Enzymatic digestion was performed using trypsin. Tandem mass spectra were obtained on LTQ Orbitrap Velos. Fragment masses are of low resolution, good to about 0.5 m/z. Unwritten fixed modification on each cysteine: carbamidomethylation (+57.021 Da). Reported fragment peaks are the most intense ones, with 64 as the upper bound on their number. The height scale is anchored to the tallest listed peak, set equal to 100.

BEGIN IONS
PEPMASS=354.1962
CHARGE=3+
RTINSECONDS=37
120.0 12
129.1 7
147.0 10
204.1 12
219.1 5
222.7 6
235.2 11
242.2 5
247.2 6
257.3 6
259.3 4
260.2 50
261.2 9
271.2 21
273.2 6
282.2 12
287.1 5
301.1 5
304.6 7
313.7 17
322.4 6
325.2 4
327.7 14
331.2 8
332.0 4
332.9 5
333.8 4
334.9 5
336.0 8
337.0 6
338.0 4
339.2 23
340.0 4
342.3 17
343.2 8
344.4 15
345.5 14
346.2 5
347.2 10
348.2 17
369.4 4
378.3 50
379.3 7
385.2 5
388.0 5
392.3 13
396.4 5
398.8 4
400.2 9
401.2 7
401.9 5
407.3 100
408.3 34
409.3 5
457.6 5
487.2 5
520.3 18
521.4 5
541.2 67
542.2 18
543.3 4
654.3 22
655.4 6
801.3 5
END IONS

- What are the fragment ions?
  147.0: y1 +K
260.2: y2 +I
407.3: y3 +F
204.1: y3 2+
520.3: y4 +L
541.2: b5
271.2: b5 2+
654.3: b6 +L
327.7: b6 2+
801.3: b7 +F
129.1: y1-H2O
392.3: b7-H2O 2+
348.2: parent-H2O 3+
120.0: F immonium
408.3: y3 isotope
521.4: y4 isotope
542.2: b5 isotope
655.4: b6 isotope

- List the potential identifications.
  1) (pyro)-QFNPALFIK | secure, 99%